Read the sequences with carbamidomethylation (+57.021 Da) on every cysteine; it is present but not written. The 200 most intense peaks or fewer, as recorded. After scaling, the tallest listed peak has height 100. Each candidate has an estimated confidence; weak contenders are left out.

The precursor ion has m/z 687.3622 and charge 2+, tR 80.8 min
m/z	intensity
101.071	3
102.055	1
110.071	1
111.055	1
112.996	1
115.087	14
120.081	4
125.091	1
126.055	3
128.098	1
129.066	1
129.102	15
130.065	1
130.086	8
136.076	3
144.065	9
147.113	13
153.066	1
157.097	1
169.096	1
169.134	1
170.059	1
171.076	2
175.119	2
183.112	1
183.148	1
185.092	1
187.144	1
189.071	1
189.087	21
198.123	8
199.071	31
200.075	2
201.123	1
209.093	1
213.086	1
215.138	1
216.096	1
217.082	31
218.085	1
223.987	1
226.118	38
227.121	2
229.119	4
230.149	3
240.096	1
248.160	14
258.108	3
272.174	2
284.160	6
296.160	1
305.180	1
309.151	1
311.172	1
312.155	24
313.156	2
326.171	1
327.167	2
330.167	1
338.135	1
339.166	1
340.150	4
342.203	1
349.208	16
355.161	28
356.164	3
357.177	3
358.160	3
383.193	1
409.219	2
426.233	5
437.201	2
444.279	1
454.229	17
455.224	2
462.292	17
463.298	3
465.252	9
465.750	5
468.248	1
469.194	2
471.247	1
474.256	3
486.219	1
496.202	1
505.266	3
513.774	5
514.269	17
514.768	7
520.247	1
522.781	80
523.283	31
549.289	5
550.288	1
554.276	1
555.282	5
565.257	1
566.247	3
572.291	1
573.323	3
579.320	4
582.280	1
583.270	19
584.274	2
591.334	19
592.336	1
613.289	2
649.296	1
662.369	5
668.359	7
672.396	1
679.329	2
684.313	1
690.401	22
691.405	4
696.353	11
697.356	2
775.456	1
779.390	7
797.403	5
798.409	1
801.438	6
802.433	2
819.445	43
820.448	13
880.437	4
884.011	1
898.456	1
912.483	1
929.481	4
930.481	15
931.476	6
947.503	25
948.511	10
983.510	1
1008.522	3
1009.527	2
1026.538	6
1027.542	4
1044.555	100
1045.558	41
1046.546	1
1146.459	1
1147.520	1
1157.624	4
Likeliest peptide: DTLPQEVELTTK
How sure: high
Lower-ranked matches: none
Modified residues: none; Chemical formula: C59H100N14O23; Theoretical neutral mass: 1372.7086 Da; Mass error: +0.9 ppm; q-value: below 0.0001; Observed mass: 1372.710 Da; Residues the ladder does not order: D1-T2
Matched peaks: 101.071: imm. Q | 102.055: imm. E | 129.102: y1-H2O | 130.086: y1-NH3 | 147.113: y1 | 187.144: TL-CO internal | 189.087: a2 | 198.123: PQ-CO internal | 199.071: b2-H2O | 200.075: b2-H2O isotope | 201.123: EV-CO internal | 215.138: TL internal | 217.082: b2 | 218.085: b2 isotope | 226.118: PQ internal | 227.121: PQ internal isotope | 229.119: EV internal | 230.149: y2-H2O | 240.096: QE-H2O internal | 248.160: y2 | 258.108: QE internal | 312.155: b3-H2O | 313.156: b3-H2O isotope | 330.167: b3 | 339.166: QEV-H2O internal | 340.150: EVE-H2O internal | 342.203: VEL internal | 349.208: y3 | 355.161: PQE internal | 356.164: PQE internal isotope | 357.177: QEV internal | 358.160: EVE internal | 444.279: y4-H2O | 454.229: PQEV internal | 462.292: y4 | 463.298: y4 isotope | 465.252: y8-H2O^2+ | 465.750: y8-H2O^2+ isotope | 468.248: LPQE internal | 471.247: EVEL internal | 474.256: y8^2+ | 486.219: QEVE internal | 513.774: y9-H2O^2+ | 514.269: y9-NH3^2+ | 514.768: y9-NH3^2+ isotope | 522.781: y9^2+ | 523.283: y9^2+ isotope | 555.282: b5 | 573.323: y5-H2O | 579.320: y10^2+ | 583.270: PQEVE internal | 584.274: PQEVE internal isotope | 591.334: y5 | 592.336: y5 isotope | 672.396: y6-H2O | 684.313: b6 | 690.401: y6 | 691.405: y6 isotope | 696.353: PQEVEL internal | 697.356: PQEVEL internal isotope | 801.438: y7-H2O | 819.445: y7 | 820.448: y7 isotope | 930.481: y8-NH3 | 947.503: y8 | 948.511: y8 isotope | 1026.538: y9-H2O | 1027.542: y9-H2O isotope | 1044.555: y9 | 1045.558: y9 isotope

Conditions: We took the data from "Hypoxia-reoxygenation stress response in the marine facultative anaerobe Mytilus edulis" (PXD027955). The sample derives from Mytilus edulis. Recorded for this sample: material: digestive gland mitochondria; extract: phosphoprotein enrichment; treatment: normoxic control. The proteins were cleaved with trypsin. The peptides were measured on Q Exactive.